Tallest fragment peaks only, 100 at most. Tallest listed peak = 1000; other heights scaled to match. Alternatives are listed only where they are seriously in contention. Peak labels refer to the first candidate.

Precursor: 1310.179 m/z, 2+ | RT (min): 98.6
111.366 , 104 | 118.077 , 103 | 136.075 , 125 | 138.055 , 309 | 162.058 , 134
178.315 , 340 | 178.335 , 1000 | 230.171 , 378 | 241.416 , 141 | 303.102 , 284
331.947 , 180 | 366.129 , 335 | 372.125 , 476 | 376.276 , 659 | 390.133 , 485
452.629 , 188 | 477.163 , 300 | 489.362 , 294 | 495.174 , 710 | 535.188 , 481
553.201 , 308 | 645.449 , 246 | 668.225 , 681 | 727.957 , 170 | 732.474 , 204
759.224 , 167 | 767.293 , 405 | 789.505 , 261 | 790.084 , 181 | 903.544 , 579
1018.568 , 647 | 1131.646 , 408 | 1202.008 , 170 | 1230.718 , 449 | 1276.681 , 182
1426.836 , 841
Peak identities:
m/z 376.276: y1 +K(tmt)
m/z 489.362: y2 +I
m/z 645.449: y4 +GV
m/z 732.474: y5 +S
m/z 789.505: y6 +G
m/z 903.544: y7 +N
m/z 1018.568: y8 +D
m/z 1131.646: y9 +I
m/z 1230.718: y10 +V
m/z 1426.836: y12 +PV
m/z 303.102: b2 +(ac)-ME
m/z 390.133: b3 +S
m/z 553.201: b4 +Y
m/z 668.225: b5 +D
m/z 767.293: b6 +V
m/z 372.125: b3-H2O
m/z 535.188: b4-H2O
m/z 366.129: int SYD
m/z 495.174: int ESYD
m/z 136.075: imm Y
m/z 230.171: tag ion
Suggested sequence: (ac)-MESYDVIANQPVVIDNGSGVIK(tmt) [99%]
Share of listed intensity explained: 72%; Bond coverage: 15 of 21; Taxon: Homo sapiens; Measured neutral mass: 2618.343 Da; Order not shown by the fragments: M1-E2, I7-Q10, P11-V12, G19-V20

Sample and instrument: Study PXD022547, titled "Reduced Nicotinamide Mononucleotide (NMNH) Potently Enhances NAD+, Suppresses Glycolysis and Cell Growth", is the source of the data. The biological material was derived from Homo sapiens. Recorded for this sample: material: cultured cells. The proteins underwent trypsin digestion. Spectra from Orbitrap Fusion Lumos, fragmentation method HCD.